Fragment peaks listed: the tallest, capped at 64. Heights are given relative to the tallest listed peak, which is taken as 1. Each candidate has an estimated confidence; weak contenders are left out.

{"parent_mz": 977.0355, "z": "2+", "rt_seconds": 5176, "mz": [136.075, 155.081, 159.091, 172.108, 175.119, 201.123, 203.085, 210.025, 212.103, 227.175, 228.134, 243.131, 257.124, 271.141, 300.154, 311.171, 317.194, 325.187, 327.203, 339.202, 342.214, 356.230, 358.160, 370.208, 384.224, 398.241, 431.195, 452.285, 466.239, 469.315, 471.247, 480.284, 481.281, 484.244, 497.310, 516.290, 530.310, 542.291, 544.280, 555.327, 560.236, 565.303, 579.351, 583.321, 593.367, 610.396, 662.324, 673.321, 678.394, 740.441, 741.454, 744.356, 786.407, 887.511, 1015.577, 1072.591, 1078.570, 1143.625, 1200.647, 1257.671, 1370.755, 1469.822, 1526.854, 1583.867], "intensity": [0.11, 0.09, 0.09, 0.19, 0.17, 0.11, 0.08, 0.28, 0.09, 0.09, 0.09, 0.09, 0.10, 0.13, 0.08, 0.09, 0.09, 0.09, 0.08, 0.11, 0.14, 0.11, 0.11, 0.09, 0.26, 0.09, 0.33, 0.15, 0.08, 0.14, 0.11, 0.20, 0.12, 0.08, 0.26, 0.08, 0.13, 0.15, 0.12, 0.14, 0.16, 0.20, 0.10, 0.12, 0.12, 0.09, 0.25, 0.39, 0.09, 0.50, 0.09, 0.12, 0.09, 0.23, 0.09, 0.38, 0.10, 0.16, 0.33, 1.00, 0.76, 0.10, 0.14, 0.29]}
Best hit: GAAGLGGVLGGAGQFPLGGVAAR
P(correct): 0.99
Also possible: -
PTMs: none; Error: -1.4 ppm; Bond coverage: 15 of 22; Protein: Elastin (ELN, P15502); Measured neutral mass: 1952.056 Da; Order taken from the database: G1-G4, P16-L17, G18-V20
Fragment assignments: a3 172.108, y1 175.119, internal GLG 228.134, b4 257.124, y3 317.194, internal PLGG 325.187, internal LGGV 327.203, a5 342.214, b5 370.208, b7-H2O 466.239, y6 530.310, a8 555.327, b8 583.321, b9-H2O 678.394, y8 740.441, y9 887.511, y10 1015.577, y11 1072.591, y12 1143.625, y13 1200.647, y14 1257.671, y15 1370.755, y16 1469.822, y17 1526.854, y18 1583.867

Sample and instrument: This one is from Homo sapiens. Method used for fragmentation: HCD.